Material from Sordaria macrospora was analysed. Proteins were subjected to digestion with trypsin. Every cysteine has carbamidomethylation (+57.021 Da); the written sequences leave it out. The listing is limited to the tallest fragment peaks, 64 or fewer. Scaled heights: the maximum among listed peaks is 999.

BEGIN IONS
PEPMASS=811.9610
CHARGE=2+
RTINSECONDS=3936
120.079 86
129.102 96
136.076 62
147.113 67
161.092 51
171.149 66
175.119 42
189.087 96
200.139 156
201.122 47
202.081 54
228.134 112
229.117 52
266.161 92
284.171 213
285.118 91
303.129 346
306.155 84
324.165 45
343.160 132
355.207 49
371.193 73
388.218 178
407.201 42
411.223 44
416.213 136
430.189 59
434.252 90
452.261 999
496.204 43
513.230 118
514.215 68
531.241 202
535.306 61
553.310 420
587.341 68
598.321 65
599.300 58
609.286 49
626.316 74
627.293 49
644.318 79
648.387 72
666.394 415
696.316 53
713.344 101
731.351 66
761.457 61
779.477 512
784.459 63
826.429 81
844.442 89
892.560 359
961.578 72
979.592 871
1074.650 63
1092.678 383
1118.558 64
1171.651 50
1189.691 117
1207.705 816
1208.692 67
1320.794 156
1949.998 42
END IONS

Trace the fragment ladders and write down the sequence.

The precursor at m/z 811.9610, charge 2+, has a neutral mass of 1621.907 Da.

Starting from water plus a proton (19.018), the y series reads from the C-terminus:
y1 147.113: +128.095 = K
y2 284.171: +137.058 = H
y3 355.207: +71.036 = A
y4 452.261: +97.054 = P
y5 553.310: +101.049 = T
y6 666.394: +113.084 = L/I
y7 779.477: +113.083 = L/I
y8 892.560: +113.083 = L/I
y9 979.592: +87.032 = S
y10 1092.678: +113.086 = L/I
y11 1207.705: +115.027 = D
y12 1320.794: +113.089 = L/I
Step from the last y ion to MH+: 302.12 = residues not identified by this step

Series: b; read from: N-terminus; start: a proton (1.007):
b2 189.087: +188.080 = a mass that would fit G + M, or S + T
b3 303.129: +114.042 = N
b4 416.213: +113.084 = L/I
b5 531.241: +115.028 = D
b6 644.318: +113.077 = L/I
b7 731.351: +87.033 = S
b8 844.442: +113.091 = L/I
b? 1171.651: +327.209 = residues not identified by this step

Sequence with mass gaps: <gap 188.080>NLDLSLLLTPAHK. Any L could be I.

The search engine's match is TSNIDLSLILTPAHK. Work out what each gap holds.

- TS: calculated 188.080, observed 188.080
Peptide mass: 1621.904 Da (calculated).

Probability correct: 0.99
Identified fragments:
147.113: y1
284.171: y2
355.207: y3
452.261: y4
553.310: y5
666.394: y6
779.477: y7
892.560: y8
979.592: y9
1092.678: y10
1207.705: y11
1320.794: y12
189.087: b2
303.129: b3
416.213: b4
531.241: b5
644.318: b6
731.351: b7
844.442: b8
1171.651: b11
129.102: y1-H2O
266.161: y2-H2O
434.252: y4-H2O
648.387: y6-H2O
761.457: y7-H2O
961.578: y9-H2O
1189.691: y11-H2O
285.118: b3-H2O
513.230: b5-H2O
514.215: b5-NH3
626.316: b6-H2O
627.293: b6-NH3
713.344: b7-H2O
826.429: b8-H2O
161.092: a2
388.218: a4
200.139: int(NI-CO)
201.122: int(LS)
202.081: int(SN)
228.134: int(NI)
229.117: int(ID)
306.155: int(PAH)
343.160: int(NID)
407.201: int(TPAH)
430.189: int(SNID)